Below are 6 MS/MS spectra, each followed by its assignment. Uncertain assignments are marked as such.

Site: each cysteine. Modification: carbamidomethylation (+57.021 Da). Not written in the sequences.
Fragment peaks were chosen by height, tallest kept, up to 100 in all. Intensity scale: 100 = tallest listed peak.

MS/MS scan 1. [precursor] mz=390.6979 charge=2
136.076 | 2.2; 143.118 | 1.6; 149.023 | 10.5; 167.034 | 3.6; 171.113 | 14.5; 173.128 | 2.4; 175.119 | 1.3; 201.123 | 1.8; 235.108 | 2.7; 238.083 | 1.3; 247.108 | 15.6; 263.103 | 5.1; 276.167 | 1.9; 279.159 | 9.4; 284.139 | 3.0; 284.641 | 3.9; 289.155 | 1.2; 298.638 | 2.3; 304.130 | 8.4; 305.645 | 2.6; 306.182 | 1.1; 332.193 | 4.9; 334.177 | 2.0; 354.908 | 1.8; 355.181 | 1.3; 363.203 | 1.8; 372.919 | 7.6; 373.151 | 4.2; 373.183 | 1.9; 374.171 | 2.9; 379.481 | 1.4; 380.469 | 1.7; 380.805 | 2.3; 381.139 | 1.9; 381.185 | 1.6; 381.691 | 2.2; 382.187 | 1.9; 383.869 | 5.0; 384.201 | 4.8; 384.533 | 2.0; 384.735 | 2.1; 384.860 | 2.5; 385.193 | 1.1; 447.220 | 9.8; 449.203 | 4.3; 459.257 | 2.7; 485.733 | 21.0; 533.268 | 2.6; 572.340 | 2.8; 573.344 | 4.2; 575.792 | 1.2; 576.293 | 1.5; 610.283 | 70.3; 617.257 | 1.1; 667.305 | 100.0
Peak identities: no ion series assigned
Peptide matches: no reliable match

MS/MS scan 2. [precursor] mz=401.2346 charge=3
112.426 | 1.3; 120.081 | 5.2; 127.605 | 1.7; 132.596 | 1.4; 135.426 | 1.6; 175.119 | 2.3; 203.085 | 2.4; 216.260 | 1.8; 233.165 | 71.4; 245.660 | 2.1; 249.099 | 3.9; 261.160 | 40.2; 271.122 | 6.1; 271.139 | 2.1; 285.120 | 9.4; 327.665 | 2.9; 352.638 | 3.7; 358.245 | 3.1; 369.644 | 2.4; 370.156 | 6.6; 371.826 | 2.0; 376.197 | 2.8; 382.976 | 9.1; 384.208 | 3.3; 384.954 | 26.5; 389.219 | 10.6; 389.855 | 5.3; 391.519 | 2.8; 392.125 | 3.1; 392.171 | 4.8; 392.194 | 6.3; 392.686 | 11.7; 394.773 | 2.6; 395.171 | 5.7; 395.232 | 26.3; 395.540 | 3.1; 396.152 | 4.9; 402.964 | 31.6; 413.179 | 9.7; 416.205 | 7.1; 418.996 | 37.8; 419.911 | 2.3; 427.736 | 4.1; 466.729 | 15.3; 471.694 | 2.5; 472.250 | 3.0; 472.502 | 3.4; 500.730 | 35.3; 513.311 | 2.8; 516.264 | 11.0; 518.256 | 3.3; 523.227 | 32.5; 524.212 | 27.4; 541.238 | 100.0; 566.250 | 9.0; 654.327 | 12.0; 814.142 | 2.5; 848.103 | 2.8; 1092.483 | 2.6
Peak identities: no ion series assigned
Peptide matches: no peptide assigned

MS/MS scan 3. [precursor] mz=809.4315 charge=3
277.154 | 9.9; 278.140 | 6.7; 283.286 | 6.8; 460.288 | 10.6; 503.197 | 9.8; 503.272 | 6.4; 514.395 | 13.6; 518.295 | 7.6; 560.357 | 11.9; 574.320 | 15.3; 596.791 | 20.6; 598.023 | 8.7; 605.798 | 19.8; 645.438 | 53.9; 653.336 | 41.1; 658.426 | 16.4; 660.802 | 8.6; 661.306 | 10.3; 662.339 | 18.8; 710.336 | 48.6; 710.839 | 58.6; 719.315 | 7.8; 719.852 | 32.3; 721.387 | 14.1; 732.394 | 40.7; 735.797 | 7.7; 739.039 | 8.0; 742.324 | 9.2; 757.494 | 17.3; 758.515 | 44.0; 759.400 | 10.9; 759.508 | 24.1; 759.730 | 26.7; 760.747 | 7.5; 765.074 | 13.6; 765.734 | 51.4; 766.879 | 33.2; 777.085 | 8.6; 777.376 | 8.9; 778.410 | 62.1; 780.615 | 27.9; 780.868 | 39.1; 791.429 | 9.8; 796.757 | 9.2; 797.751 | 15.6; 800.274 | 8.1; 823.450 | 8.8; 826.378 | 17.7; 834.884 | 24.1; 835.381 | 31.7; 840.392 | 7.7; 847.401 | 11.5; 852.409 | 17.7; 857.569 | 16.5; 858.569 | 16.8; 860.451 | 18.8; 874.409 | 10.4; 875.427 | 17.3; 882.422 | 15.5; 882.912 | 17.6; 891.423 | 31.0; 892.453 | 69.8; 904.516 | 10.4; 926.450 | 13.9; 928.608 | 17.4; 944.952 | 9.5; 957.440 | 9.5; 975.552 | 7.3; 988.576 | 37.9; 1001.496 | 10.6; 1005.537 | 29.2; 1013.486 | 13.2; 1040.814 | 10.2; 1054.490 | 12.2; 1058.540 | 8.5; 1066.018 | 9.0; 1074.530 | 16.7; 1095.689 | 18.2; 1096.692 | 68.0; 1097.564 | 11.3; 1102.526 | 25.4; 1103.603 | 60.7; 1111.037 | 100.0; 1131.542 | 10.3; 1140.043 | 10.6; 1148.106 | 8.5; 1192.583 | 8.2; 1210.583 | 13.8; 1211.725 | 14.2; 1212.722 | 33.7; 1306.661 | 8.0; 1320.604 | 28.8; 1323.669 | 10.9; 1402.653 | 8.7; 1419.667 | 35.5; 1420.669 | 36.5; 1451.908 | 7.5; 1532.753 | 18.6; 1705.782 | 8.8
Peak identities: no ion series assigned
Peptide matches: unknown

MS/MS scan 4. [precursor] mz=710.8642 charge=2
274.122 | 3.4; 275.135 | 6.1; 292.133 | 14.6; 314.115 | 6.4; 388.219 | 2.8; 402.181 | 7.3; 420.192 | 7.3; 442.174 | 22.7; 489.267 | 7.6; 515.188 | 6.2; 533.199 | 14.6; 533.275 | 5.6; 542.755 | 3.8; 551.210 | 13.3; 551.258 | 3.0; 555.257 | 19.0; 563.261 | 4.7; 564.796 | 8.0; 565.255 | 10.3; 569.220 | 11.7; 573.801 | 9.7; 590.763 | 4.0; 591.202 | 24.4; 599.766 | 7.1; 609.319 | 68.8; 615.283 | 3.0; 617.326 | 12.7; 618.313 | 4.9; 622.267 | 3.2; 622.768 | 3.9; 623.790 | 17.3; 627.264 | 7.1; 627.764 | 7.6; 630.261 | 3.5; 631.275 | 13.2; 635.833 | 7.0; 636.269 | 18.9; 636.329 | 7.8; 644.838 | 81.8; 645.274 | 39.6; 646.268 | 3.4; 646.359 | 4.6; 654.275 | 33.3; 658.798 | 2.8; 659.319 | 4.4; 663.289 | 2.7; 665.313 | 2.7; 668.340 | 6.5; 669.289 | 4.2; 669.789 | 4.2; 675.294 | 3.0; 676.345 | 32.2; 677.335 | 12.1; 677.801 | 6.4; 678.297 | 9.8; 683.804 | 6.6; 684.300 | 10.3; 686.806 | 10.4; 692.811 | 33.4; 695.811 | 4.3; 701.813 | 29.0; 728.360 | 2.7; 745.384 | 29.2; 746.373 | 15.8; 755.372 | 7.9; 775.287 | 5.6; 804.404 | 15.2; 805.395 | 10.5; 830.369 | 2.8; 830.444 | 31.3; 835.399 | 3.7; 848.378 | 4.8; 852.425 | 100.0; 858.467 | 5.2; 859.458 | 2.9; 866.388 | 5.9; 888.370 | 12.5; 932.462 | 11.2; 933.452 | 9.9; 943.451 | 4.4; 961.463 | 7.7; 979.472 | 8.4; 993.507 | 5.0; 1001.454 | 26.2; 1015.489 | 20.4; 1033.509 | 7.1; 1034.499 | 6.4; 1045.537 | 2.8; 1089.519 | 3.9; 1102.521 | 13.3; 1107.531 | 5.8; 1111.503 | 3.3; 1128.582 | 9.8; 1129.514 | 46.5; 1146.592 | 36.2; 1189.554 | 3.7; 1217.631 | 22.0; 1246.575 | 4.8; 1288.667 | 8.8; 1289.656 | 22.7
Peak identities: no ion series assigned
Peptide matches: not identified

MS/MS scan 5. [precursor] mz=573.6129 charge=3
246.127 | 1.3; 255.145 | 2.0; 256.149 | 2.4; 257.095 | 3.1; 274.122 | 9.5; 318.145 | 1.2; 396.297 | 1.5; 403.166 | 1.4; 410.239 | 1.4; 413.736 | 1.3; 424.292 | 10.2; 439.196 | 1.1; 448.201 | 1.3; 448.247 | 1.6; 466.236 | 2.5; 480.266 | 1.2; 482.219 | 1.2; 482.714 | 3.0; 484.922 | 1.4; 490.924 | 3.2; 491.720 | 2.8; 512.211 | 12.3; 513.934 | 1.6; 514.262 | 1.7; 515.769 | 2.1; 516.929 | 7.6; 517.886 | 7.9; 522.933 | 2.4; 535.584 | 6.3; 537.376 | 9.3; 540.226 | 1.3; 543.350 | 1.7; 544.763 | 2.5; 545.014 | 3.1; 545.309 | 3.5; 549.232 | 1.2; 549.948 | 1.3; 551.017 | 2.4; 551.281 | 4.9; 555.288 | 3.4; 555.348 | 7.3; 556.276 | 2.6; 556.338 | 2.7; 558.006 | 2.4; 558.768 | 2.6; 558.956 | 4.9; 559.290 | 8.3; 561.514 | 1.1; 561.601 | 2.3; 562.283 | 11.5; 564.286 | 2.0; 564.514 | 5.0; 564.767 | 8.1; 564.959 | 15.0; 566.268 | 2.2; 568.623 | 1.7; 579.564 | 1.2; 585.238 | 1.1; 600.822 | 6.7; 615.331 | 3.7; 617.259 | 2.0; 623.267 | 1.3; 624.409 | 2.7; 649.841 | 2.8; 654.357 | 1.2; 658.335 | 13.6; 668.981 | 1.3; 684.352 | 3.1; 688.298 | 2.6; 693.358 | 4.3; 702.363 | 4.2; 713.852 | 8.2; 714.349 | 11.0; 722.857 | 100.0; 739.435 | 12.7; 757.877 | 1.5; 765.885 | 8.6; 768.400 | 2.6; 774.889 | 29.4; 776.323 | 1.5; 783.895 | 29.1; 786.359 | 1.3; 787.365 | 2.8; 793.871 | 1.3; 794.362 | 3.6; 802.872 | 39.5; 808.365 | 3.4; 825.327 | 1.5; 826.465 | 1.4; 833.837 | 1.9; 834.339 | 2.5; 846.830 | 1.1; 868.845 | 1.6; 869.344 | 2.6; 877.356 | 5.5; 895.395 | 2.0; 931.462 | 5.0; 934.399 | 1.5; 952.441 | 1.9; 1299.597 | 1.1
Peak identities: no ion series assigned
Peptide matches: no peptide assigned

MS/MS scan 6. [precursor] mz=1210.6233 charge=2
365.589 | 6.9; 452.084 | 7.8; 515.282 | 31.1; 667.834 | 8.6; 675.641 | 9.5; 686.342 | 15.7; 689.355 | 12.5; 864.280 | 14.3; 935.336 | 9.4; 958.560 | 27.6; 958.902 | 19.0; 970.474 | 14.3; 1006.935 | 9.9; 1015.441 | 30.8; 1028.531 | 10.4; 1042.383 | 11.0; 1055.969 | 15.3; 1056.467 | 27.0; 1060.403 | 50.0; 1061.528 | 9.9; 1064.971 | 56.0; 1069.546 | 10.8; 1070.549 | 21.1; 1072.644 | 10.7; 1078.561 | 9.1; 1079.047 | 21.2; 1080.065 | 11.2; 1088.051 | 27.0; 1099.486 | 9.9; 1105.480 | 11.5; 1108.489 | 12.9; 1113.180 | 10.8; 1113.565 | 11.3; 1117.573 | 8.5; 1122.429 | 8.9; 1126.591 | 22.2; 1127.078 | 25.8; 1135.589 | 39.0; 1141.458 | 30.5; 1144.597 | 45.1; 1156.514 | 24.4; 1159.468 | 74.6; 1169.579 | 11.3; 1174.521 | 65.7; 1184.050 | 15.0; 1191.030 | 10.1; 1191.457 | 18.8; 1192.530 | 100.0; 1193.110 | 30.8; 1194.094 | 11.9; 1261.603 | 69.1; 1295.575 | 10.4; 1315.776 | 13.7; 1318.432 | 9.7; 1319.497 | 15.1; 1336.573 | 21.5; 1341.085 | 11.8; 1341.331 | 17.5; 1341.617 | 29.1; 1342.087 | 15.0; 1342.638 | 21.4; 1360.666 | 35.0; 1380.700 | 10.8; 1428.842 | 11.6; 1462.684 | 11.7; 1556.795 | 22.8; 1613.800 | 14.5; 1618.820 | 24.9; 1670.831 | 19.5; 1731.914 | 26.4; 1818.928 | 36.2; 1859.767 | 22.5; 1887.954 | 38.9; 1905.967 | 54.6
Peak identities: no ion series assigned
Peptide matches: no reliable match

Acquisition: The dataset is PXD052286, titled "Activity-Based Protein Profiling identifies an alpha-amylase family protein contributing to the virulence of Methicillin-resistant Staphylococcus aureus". Species of origin: Staphylococcus aureus. Recorded for this sample: strain: USA300 JE2; material: cells; medium: tryptic soy agar with 100 mM MgCl2; time: 24 h growth; extract: streptavidin enrichment of probe-labelled proteins. Proteins were proteolysed with trypsin. Spectra were recorded on LTQ Orbitrap using CID fragmentation.